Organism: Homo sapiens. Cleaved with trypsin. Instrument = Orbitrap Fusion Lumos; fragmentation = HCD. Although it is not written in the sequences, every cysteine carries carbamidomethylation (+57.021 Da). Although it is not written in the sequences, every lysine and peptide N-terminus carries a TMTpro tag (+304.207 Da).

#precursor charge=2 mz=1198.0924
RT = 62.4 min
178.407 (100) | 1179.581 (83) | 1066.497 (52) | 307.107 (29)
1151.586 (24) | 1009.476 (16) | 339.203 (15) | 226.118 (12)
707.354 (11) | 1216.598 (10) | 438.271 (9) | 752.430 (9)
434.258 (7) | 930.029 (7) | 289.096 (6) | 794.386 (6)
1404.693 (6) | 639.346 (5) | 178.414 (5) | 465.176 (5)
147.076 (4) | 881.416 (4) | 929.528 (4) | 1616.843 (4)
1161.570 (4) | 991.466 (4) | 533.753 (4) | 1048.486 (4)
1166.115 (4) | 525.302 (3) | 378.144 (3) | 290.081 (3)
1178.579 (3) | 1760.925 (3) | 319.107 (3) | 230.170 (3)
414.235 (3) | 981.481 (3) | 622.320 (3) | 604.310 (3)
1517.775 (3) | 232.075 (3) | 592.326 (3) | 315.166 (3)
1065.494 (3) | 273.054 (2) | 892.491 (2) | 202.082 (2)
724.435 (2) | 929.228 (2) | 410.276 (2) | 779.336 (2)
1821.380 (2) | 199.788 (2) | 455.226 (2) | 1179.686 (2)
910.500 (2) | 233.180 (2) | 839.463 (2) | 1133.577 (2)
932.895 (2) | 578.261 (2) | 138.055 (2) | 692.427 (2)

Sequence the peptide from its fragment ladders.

At charge 2+, a precursor m/z of 1198.0924 gives a neutral mass of 2394.170 Da.

y series, C-terminal residue first, counted from water plus a proton (19.018):
y1 147.076: +128.058 = Q
y2 307.107: +160.031 = C(+57.02)
y3 378.144: +71.037 = A
y4 465.176: +87.032 = S
y5 578.261: +113.085 = L/I
y7 779.336: +201.075 = a gap that could be N + S
y(n) 1216.598: +437.262 = an unresolved gap
Last y ion to MH+: 1178.58 = an unresolved gap

b ions read from the N-terminal end; the starting point is a proton (1.007):
b1 434.258: +433.251 = E with the terminal +304.21
b3 592.326: +158.068 = a gap that could be A + S, or G + T
b4 707.354: +115.028 = D
b5 794.386: +87.032 = S
b6 881.416: +87.030 = S
b7 1009.476: +128.060 = Q
b8 1066.497: +57.021 = G
b9 1179.581: +113.084 = L/I
b11 1404.693: +225.112 = a gap that could be P + Q
b12 1517.775: +113.082 = L/I
b13 1616.843: +99.068 = V

Together the steps give E{158.068}DSSQGL{225.112}LV{201.075}LSACQ, with each open stretch written as its mass. Read L as L or I.

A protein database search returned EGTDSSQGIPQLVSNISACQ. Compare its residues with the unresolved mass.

GT accounts for the 158.068 gap (calc. 158.069).
PQ accounts for the 225.112 gap (calc. 225.111).
SN accounts for the 201.075 gap (calc. 201.075).
The peptide's calculated mass is 2394.166 Da.

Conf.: 0.99
Interpreted peaks: y1 at 147.076 | int. SN at 202.082 | int. PQ at 226.118 | int. AC at 232.075 | y2-H2O at 289.096 | y2-NH3 at 290.081 | y2 at 307.107 | int. SNI at 315.166 | int. SAC at 319.107 | int. IPQ at 339.203 | y3 at 378.144 | int. LVSN at 414.235 | b1 at 434.258 | int. PQLV at 438.271 | y4 at 465.176 | int. PQLVS at 525.302 | y5 at 578.261 | b3 at 592.326 | int. PQLVSN at 639.346 | b4 at 707.354 | y7 at 779.336 | b5 at 794.386 | b6 at 881.416 | a7 at 981.481 | b7-H2O at 991.466 | b7 at 1009.476 | b8-H2O at 1048.486 | b8 at 1066.497 | a9 at 1151.586 | b9-H2O at 1161.570 | b9 at 1179.581 | y11 at 1216.598 | b11 at 1404.693 | b12 at 1517.775 | b13 at 1616.843